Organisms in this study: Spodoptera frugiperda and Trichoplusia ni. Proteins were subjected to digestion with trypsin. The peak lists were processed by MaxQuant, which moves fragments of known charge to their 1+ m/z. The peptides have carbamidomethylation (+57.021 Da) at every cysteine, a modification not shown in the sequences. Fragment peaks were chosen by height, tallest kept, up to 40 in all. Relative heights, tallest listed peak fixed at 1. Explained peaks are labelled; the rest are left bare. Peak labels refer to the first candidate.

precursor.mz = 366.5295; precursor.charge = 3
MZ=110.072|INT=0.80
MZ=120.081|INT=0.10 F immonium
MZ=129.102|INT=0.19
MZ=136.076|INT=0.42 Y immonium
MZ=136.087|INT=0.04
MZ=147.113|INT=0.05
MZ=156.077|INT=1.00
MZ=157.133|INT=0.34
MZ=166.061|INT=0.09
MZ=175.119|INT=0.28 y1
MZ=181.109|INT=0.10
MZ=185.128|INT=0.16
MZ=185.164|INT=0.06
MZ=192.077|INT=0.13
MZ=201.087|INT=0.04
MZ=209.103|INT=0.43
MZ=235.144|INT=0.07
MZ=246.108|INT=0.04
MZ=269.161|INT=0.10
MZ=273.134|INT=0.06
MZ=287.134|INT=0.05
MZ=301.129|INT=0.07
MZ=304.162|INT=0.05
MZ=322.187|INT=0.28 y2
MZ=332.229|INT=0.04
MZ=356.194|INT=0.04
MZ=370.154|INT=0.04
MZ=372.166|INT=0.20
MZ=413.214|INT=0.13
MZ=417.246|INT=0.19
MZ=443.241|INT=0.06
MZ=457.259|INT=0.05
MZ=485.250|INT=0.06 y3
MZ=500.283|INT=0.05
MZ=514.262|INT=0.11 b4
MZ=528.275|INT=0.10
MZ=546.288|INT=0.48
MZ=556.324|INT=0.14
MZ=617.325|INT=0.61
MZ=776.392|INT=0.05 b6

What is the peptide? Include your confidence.
- LERDVYFR: very strong, 99%